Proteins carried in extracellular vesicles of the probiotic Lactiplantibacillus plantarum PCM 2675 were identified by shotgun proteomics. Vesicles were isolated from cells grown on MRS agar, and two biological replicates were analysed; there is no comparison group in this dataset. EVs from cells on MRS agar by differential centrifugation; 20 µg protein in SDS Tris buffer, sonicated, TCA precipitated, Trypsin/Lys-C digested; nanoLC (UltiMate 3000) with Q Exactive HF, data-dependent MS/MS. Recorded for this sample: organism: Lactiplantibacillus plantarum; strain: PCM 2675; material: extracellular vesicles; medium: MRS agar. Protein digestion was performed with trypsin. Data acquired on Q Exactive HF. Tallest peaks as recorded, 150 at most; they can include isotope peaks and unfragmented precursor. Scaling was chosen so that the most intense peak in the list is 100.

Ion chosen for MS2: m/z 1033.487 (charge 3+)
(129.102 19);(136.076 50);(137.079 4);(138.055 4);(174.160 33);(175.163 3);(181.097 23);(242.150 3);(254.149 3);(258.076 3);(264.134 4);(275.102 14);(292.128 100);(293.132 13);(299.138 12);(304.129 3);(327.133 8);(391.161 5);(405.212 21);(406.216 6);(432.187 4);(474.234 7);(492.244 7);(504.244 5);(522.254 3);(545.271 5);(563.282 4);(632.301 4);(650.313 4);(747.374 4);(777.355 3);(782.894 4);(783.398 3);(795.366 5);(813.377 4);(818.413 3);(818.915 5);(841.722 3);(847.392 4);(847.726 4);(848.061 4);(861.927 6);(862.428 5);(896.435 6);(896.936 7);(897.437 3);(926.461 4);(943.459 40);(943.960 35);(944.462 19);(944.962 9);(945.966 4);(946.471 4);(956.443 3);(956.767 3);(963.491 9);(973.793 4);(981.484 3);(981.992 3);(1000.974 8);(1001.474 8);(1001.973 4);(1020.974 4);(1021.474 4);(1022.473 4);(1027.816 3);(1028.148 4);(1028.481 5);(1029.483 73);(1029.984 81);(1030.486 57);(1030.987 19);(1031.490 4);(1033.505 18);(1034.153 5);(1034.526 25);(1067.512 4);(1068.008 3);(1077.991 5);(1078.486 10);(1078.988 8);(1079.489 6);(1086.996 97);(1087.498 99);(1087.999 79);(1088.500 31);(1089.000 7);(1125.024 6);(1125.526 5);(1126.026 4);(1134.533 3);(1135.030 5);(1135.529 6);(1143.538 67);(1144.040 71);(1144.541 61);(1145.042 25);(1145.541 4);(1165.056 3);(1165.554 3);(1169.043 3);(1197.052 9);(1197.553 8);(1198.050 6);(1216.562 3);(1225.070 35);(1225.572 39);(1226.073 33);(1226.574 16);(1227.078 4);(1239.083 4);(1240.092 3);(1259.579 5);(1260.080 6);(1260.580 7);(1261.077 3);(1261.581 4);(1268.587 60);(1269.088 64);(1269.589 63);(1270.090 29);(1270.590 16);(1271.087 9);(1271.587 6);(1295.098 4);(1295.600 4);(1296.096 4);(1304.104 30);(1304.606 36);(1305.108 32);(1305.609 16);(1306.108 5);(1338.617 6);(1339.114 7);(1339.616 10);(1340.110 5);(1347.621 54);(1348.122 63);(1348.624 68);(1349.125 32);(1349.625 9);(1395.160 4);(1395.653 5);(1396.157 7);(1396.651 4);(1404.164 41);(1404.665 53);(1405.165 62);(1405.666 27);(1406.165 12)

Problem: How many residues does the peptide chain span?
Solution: The peptide has 28 residues.

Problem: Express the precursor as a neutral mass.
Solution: (m/z − 1.00728) × 3 = 3097.439 Da.

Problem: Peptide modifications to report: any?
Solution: Yes. To be listed: deamidation on N9.

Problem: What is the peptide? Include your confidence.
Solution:
1) YQLSASYLN[+0.9840]GDYSAANQERVANSYVASR - 99%

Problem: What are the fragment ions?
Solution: 747.374 [y13²⁺], 782.894 [y14²⁺ +A], 818.413 [y15²⁺ +A], 861.927 [y16²⁺ +S], 943.459 [y17²⁺ +Y], 1000.974 [y18²⁺ +D], 1029.483 [y19²⁺ +G], 1086.996 [y20²⁺ +N[+0.9840]], 1143.538 [y21²⁺ +L], 1225.070 [y22²⁺ +Y], 1268.587 [y23²⁺ +S], 1304.104 [y24²⁺ +A], 1347.621 [y25²⁺ +S], 1404.164 [y26²⁺ +L], 292.128 [b2 +YQ], 405.212 [b3 +L], 492.244 [b4 +S], 563.282 [b5 +A], 650.313 [b6 +S], 813.377 [b7 +Y], 926.461 [b8 +L], 1020.974 [y19-NH3²⁺], 1077.991 [y20-H2O²⁺], 1078.486 [y20-NH3²⁺], 1134.533 [y21-H2O²⁺], 1216.562 [y22-NH3²⁺], 1259.579 [y23-H2O²⁺], 1295.098 [y24-H2O²⁺], 1338.617 [y25-H2O²⁺], 1395.160 [y26-H2O²⁺], 275.102 [b2-NH3], 474.234 [b4-H2O], 545.271 [b5-H2O], 632.301 [b6-H2O], 795.366 [b7-H2O], 264.134 [a2], 1027.816 [prec-NH3³⁺], 242.150 [QL internal], 136.076 [imm(Y)], 137.079 [imm(Y) 13C], 293.132 [b2 13C], 406.216 [b3 13C], 783.398 [y14²⁺ 13C], 818.915 [y15²⁺ 13C], 862.428 [y16²⁺ 13C], 943.960 [y17²⁺ 13C], 944.462 [y17²⁺ 13C2], 944.962 [y17²⁺ 13C3], 1001.474 [y18²⁺ 13C], 1001.973 [y18²⁺ 13C2], 1021.474 [y19-NH3²⁺ 13C], 1028.148 [prec-NH3³⁺ 13C], 1028.481 [prec-NH3³⁺ 13C2], 1029.984 [y19²⁺ 13C], 1030.486 [y19²⁺ 13C2], 1030.987 [y19²⁺ 13C3], 1078.988 [y20-NH3²⁺ 13C], 1079.489 [y20-NH3²⁺ 13C2], 1087.498 [y20²⁺ 13C], 1087.999 [y20²⁺ 13C2], 1088.500 [y20²⁺ 13C3], 1135.030 [y21-H2O²⁺ 13C], 1135.529 [y21-H2O²⁺ 13C2], 1144.040 [y21²⁺ 13C], 1144.541 [y21²⁺ 13C2], 1145.042 [y21²⁺ 13C3], 1225.572 [y22²⁺ 13C], 1226.073 [y22²⁺ 13C2], 1226.574 [y22²⁺ 13C3], 1260.080 [y23-H2O²⁺ 13C], 1260.580 [y23-H2O²⁺ 13C2], 1261.077 [y23-H2O²⁺ 13C3], 1269.088 [y23²⁺ 13C], 1269.589 [y23²⁺ 13C2], 1270.090 [y23²⁺ 13C3], 1295.600 [y24-H2O²⁺ 13C], 1296.096 [y24-H2O²⁺ 13C2], 1304.606 [y24²⁺ 13C], 1305.108 [y24²⁺ 13C2], 1305.609 [y24²⁺ 13C3], 1339.114 [y25-H2O²⁺ 13C], 1339.616 [y25-H2O²⁺ 13C2], 1340.110 [y25-H2O²⁺ 13C3], 1348.122 [y25²⁺ 13C], 1348.624 [y25²⁺ 13C2], 1349.125 [y25²⁺ 13C3], 1395.653 [y26-H2O²⁺ 13C], 1396.157 [y26-H2O²⁺ 13C2], 1396.651 [y26-H2O²⁺ 13C3], 1404.665 [y26²⁺ 13C], 1405.165 [y26²⁺ 13C2], 1405.666 [y26²⁺ 13C3]

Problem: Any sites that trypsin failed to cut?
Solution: The enzyme failed to cut after R19, giving a count of 1.

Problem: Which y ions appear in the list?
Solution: y13, y14, y15, y16, y17, y18, y19, y20, y21, y22, y23, y24, y25 and y26.

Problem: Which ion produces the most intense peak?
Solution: Peak at m/z 292.128, assigned b2: the first 2 residues (YQ), charge 1+.

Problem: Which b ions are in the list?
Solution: b2, b3, b4, b5, b6, b7 and b8.